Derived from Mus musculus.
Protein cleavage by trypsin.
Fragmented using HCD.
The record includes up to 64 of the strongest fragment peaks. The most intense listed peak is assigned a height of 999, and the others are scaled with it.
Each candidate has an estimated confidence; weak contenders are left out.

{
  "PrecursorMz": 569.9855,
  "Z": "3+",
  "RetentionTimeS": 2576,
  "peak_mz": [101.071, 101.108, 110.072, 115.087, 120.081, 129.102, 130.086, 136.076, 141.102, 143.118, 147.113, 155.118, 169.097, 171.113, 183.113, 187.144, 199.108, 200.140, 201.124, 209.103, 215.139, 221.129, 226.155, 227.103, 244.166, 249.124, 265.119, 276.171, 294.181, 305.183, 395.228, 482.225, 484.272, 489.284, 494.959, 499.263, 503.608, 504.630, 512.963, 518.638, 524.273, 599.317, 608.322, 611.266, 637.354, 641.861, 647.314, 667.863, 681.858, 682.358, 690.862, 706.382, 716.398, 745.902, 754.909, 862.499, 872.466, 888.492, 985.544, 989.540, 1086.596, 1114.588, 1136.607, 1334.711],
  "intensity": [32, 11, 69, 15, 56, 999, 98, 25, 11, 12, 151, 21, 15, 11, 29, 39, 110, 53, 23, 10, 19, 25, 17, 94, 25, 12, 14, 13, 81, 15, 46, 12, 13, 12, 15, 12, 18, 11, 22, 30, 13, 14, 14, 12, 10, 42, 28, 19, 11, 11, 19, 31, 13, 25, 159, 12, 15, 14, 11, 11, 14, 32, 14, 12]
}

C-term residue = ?
Lysine, K.

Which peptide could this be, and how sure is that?
1) AKPEYTRPKLETFK: confident, 99%

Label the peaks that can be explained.
147.113: y1; 294.181: y2; 395.228: y3; 524.273: y4; 637.354: y5; 862.499: y7; 641.861: y10++; 706.382: y11++; 754.909: y12++; 503.608: y12+++; 200.140: b2; 129.102: y1-H2O; 130.086: y1-NH3; 276.171: y2-H2O; 745.902: y12-H2O++; 183.113: b2-NH3; 647.314: int. PEYTR; 716.398: int. PKLETF; 101.108: immonium K; 120.081: immonium F; 136.076: immonium Y